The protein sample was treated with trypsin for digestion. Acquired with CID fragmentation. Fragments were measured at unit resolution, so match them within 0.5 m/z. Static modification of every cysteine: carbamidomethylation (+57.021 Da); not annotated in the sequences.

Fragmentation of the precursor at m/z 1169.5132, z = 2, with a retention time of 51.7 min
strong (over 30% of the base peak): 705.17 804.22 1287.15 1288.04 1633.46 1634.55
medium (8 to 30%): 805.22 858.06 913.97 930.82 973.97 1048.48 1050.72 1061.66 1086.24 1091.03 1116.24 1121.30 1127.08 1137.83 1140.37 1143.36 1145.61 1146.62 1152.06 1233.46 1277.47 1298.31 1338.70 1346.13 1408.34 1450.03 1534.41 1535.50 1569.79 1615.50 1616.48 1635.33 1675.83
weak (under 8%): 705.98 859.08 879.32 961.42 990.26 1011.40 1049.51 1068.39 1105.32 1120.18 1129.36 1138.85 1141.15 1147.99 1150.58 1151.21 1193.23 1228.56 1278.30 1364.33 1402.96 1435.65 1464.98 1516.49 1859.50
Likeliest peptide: YDISPSPESEGDSAVVPGCESR (prob. 0.90)
Modifications: only the fixed ones
Theoretical neutral mass: 2337.0067 Da
Bonds covered: 8 of 21
Stretches of unproven order: Y1-I3, S4-S6, P7-E10, G11-D12, P17-R22
Ion assignments: y6 705.17, y7 804.22, y12 1233.46, y16 1675.83, y19(2+) 973.97, b10 1105.32, b12 1277.47, b13 1364.33, b14 1435.65, b15 1534.41, b16 1633.46, b15-H2O 1516.49, b16-H2O 1615.50, y6 M+1 705.98, y7 M+1 805.22, b12 M+1 1278.30, b15 M+1 1535.50, b16-H2O M+1 1616.48, b16 M+1 1634.55